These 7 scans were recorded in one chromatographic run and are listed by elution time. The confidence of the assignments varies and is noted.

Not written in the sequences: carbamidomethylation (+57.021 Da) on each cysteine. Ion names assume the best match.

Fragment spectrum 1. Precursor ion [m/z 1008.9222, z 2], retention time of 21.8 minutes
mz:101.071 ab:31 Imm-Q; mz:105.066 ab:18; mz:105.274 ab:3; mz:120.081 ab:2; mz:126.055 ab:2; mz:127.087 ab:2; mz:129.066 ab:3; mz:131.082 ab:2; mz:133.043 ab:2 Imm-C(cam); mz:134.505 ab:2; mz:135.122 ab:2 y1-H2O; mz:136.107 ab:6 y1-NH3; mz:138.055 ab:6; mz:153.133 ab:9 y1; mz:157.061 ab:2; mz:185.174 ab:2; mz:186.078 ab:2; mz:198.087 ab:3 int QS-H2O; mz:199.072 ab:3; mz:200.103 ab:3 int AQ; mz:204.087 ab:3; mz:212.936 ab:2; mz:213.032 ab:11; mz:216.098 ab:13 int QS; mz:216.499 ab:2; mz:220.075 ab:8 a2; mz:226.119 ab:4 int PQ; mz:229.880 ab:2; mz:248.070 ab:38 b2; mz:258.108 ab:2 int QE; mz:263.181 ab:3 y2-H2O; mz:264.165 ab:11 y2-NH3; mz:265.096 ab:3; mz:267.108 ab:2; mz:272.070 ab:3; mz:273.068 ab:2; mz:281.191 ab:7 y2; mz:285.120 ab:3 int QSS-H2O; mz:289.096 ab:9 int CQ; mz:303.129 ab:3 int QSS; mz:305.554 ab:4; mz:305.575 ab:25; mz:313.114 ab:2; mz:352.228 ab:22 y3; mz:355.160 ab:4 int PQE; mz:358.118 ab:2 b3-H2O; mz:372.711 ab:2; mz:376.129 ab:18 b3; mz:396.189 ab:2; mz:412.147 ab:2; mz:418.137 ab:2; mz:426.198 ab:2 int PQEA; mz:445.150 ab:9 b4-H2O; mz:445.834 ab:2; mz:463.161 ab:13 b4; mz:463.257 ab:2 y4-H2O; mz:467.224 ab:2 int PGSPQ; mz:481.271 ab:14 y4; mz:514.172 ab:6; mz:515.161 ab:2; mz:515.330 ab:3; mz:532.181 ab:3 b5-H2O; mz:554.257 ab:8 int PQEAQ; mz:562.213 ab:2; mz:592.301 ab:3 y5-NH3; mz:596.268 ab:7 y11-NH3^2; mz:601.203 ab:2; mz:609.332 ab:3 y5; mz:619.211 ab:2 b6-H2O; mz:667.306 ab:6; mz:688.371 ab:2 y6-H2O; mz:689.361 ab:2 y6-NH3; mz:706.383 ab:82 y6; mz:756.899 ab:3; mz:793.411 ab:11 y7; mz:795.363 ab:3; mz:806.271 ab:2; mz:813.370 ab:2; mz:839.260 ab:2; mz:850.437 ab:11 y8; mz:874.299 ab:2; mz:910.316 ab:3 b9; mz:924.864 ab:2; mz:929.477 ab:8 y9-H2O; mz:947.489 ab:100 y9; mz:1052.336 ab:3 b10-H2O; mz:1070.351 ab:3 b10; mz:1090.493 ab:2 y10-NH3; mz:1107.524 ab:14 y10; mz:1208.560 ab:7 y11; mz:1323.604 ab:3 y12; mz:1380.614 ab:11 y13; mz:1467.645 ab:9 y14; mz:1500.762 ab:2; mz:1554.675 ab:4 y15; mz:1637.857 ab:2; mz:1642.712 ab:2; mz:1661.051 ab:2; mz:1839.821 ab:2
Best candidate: SCQSSSGDTCPGSPQEAQK[+6.0201] (confidence 99%)
Formula: C70[13C]6H123N25O35S2 | Bond coverage: 17 of 18

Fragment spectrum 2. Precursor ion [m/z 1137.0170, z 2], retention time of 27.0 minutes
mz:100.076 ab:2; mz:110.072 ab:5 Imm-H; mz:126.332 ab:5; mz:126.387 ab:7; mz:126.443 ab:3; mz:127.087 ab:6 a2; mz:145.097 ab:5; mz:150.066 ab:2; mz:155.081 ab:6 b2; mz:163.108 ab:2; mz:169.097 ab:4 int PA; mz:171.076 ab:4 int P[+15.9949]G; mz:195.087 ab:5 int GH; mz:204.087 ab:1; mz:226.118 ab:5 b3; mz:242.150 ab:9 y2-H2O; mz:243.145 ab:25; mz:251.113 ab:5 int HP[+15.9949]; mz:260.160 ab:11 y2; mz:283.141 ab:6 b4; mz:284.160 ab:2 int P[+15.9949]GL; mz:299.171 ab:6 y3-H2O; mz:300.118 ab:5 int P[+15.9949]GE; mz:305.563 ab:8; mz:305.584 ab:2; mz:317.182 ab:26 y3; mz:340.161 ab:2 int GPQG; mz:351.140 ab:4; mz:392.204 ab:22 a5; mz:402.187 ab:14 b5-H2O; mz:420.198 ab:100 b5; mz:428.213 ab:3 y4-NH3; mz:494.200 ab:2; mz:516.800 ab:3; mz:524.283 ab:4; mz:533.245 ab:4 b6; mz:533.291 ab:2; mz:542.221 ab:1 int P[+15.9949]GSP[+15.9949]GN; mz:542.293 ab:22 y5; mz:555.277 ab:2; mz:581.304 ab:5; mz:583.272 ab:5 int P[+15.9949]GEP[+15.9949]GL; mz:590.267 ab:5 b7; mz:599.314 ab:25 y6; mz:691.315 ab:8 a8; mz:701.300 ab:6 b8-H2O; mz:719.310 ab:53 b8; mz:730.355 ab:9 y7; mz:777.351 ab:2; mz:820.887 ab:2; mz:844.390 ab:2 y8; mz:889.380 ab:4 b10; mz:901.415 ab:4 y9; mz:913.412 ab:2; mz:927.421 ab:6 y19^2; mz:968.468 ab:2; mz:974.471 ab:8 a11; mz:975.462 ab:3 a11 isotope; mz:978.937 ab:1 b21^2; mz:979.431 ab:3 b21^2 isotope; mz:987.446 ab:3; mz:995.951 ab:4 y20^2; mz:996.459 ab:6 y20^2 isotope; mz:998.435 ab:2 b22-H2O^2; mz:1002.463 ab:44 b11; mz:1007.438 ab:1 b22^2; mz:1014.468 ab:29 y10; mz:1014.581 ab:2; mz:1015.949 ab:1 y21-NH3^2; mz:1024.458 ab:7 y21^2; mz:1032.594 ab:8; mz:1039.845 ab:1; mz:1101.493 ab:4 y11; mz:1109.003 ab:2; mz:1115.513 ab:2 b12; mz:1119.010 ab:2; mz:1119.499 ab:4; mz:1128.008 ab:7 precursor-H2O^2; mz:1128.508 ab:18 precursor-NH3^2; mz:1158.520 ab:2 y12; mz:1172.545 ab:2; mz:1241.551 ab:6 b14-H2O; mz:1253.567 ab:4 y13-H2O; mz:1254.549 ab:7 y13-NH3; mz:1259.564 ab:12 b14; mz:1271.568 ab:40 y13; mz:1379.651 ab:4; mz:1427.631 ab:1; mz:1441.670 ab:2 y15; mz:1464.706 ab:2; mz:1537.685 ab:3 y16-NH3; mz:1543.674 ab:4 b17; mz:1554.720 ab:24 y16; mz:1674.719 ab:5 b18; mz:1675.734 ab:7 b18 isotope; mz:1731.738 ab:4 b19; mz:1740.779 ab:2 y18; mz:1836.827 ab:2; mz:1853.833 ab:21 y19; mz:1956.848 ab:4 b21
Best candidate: GPAGHP[+15.9949]GEP[+15.9949]GLP[+15.9949]GSP[+15.9949]GNMGPQGP[+15.9949]K (confidence 75%) / something else (confidence 25%)

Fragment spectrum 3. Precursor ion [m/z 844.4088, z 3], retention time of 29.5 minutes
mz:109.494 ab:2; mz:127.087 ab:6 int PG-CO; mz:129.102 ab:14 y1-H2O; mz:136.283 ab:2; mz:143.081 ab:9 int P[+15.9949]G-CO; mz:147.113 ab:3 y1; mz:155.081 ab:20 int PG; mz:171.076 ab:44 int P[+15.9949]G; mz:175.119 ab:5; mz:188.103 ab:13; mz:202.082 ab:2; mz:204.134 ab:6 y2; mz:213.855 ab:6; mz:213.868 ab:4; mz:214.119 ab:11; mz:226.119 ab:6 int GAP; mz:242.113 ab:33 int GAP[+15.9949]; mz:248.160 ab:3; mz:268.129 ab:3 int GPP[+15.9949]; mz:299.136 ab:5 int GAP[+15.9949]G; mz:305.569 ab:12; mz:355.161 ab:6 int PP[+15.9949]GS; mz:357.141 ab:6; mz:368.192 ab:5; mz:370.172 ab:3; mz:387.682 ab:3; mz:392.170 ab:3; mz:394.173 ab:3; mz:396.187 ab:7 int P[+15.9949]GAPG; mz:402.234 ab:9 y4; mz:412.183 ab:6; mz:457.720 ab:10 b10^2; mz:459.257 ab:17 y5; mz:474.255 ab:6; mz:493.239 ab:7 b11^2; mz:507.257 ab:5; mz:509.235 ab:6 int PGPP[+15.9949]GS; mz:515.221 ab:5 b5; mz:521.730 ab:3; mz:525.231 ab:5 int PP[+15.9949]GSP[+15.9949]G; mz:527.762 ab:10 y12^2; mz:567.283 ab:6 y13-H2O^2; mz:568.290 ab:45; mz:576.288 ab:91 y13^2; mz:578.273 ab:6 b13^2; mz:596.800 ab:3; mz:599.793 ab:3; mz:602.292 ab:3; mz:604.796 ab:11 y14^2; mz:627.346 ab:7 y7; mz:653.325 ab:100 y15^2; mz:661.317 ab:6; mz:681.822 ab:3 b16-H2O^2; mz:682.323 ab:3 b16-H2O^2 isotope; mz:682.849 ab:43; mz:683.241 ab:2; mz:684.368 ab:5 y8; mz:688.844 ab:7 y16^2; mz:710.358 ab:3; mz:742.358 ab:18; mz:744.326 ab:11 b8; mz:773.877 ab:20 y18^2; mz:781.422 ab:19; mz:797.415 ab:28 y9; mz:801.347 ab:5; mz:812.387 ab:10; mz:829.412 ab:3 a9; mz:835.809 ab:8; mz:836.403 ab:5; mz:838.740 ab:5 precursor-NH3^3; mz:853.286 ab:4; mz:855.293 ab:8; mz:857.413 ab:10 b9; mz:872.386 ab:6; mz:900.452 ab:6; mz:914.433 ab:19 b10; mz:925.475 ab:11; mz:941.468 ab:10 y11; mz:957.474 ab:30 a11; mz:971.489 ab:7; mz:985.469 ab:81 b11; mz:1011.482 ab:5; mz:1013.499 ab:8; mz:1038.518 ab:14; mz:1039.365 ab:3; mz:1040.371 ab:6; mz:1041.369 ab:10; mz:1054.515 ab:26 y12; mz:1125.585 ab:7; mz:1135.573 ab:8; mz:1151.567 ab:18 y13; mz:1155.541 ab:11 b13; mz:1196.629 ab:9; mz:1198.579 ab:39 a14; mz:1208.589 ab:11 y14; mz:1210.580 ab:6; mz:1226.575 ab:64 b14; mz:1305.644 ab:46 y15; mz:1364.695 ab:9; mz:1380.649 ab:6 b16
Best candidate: GDRGETGALGAP[+15.9949]GAPGPP[+15.9949]GSP[+15.9949]GPAGPTGK (confidence 70%) / something else (confidence 30%)

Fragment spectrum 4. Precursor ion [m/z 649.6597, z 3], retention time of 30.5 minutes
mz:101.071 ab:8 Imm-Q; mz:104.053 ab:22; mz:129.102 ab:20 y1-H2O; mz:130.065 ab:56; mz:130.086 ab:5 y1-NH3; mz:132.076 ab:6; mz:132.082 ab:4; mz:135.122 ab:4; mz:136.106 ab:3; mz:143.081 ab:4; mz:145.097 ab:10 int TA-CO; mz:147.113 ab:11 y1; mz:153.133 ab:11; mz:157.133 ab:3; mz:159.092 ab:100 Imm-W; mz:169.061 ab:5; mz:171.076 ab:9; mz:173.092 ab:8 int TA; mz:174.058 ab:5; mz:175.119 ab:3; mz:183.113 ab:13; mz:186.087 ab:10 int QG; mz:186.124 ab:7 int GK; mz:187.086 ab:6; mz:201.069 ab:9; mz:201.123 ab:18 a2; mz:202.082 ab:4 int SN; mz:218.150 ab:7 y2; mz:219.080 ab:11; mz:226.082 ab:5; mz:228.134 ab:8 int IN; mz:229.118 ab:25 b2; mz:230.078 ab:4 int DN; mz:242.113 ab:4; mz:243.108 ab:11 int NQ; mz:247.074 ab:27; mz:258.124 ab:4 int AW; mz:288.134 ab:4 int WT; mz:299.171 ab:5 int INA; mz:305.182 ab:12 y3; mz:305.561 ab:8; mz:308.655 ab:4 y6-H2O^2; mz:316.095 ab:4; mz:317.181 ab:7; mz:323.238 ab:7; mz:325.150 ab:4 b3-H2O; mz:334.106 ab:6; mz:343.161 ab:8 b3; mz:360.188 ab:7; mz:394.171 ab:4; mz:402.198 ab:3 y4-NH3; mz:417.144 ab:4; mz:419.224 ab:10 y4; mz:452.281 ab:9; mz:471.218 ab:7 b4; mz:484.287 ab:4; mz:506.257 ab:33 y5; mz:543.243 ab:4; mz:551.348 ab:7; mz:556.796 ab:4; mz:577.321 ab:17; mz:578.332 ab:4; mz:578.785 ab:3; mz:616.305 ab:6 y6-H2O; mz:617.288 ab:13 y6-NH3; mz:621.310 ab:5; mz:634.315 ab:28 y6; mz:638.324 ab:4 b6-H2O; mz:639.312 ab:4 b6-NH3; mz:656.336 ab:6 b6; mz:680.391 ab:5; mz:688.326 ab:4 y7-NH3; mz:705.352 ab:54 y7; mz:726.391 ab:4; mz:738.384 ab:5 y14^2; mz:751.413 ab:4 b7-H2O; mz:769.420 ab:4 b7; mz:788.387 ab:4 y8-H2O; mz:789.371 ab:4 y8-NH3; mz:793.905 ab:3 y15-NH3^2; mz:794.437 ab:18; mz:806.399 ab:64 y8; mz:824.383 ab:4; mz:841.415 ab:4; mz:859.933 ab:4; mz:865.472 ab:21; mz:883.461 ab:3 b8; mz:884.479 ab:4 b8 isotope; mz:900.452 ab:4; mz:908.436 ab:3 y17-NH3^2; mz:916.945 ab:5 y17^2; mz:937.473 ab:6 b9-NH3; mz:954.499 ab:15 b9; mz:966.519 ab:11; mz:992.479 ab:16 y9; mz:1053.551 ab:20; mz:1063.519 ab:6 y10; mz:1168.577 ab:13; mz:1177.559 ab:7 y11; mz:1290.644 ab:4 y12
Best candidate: LDNQGKINAWTAQSNSAK picked at isotope +1 (confidence 90%)
Formula: C82H132N26O29 | Bond coverage: 16 of 17

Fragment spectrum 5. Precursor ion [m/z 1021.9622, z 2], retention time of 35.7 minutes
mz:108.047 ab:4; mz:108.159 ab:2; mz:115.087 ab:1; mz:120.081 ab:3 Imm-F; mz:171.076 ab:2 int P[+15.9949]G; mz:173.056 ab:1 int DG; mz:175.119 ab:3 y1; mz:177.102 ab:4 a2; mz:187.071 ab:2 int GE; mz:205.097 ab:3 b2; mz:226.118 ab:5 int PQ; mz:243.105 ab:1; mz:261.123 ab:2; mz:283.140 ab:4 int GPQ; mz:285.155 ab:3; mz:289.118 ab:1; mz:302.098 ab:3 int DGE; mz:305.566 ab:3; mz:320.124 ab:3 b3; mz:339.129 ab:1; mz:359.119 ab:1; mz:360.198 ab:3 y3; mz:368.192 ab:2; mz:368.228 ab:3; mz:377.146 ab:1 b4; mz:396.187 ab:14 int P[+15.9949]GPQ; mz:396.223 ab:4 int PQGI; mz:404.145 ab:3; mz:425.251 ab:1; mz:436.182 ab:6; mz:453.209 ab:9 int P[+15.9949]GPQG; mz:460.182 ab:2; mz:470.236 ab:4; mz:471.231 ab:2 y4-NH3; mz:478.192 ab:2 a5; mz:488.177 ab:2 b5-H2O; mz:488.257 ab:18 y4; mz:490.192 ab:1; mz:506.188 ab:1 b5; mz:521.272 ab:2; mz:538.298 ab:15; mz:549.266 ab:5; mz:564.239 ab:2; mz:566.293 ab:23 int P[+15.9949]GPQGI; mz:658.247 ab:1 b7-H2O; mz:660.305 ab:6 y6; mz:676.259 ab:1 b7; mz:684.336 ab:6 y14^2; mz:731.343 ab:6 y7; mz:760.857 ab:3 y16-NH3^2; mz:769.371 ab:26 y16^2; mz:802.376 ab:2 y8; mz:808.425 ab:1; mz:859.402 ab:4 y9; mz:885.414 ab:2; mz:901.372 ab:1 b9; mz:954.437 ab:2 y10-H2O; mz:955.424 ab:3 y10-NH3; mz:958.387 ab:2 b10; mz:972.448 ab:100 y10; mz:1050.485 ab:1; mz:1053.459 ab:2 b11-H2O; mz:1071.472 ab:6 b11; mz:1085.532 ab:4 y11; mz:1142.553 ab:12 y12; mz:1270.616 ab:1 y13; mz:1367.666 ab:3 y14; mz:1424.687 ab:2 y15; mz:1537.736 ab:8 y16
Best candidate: GFDGEP[+15.9949]GPQGIP[+15.9949]GAAGDQGQR (confidence 90%)
Formula: C84H127N27O33 | Bond coverage: 17 of 20

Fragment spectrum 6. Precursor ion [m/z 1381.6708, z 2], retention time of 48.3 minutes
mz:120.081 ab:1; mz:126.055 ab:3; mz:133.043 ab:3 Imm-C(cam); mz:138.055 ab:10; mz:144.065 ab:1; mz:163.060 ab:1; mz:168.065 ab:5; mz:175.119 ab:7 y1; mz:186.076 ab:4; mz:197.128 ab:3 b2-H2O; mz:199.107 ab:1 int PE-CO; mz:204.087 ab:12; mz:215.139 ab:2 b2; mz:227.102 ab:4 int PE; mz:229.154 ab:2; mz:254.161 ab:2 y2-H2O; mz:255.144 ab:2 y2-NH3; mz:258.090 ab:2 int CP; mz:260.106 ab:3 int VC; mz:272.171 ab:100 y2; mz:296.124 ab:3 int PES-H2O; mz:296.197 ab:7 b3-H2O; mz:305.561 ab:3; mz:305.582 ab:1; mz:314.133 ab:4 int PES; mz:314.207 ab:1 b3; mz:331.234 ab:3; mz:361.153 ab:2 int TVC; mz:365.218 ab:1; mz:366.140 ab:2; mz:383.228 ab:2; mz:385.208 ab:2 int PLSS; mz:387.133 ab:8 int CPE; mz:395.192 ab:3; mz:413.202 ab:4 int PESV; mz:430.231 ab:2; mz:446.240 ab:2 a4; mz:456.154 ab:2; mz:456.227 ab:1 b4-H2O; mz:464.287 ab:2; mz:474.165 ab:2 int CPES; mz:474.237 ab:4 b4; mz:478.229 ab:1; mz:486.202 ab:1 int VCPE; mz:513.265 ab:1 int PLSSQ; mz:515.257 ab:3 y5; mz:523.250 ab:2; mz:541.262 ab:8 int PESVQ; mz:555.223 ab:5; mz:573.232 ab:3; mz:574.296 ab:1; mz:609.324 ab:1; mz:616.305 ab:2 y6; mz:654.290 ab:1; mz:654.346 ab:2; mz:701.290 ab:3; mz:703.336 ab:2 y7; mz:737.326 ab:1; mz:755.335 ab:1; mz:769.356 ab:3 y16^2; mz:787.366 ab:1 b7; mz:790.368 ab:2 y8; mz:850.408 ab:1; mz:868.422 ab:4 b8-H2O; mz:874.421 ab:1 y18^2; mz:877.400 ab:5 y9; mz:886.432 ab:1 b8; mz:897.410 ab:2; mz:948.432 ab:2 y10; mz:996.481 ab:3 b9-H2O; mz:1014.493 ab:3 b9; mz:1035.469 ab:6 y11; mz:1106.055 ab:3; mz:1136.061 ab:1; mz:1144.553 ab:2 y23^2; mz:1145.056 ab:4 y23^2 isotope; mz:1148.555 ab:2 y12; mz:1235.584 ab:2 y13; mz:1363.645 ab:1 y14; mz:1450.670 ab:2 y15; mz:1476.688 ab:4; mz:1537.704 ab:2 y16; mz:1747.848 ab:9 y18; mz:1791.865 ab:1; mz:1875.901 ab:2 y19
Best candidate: LTVCPESVQPLSSQSLSASSSTGADPR picked at isotope +1 (confidence 99%)
Formula: C113H189N33O45S | Bond coverage: 20 of 26

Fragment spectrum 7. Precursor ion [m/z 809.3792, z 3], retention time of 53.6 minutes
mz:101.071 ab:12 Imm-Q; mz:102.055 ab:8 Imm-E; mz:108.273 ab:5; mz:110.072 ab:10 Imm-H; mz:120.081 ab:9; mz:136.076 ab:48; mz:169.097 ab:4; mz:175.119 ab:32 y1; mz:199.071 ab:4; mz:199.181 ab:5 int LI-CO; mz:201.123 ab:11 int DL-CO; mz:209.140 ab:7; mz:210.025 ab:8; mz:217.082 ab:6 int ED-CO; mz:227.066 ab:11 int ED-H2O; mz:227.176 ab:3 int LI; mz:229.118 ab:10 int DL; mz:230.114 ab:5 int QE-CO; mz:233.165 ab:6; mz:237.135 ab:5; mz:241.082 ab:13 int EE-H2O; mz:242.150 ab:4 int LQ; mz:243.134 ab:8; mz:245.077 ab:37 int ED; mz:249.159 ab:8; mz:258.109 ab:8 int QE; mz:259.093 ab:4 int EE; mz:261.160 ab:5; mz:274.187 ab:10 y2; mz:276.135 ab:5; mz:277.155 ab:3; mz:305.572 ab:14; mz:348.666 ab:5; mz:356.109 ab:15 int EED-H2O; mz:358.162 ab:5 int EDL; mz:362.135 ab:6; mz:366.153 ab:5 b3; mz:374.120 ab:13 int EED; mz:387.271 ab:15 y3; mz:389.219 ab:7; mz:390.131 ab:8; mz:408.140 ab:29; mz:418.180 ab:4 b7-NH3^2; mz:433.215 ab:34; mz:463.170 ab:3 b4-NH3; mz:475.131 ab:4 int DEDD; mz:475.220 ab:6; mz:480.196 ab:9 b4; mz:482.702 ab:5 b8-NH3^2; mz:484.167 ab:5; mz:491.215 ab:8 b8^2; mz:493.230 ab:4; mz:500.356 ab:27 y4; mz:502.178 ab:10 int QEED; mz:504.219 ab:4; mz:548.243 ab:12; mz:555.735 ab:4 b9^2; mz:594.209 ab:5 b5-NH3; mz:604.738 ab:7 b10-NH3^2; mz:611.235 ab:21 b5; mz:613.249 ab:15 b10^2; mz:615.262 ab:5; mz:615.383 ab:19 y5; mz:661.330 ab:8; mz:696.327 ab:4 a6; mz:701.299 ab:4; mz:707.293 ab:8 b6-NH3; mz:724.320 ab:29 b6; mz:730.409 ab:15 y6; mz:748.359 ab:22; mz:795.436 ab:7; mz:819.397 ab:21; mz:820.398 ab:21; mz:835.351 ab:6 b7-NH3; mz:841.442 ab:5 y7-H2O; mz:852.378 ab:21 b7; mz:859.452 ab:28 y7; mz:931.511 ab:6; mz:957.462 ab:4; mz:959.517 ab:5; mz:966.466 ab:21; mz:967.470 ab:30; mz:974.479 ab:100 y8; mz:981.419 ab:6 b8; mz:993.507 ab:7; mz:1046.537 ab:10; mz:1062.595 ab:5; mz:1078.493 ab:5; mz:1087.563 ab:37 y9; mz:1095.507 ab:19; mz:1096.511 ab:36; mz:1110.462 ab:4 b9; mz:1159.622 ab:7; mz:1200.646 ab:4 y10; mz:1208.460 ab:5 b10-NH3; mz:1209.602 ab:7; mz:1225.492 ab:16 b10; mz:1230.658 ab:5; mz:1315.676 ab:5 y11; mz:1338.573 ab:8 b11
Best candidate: NNHNMLQEEDLIDEDDILVR picked at isotope +1 (confidence 90%)
Formula: C100H161N29O39S | Bond coverage: 17 of 19

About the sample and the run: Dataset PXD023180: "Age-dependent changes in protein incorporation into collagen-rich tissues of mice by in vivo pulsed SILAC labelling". The sample under study is from Mus musculus. Sample details: treatment: pulsed SILAC heavy lysine diet. Cleaved with trypsin. Peptides were fragmented with HCD.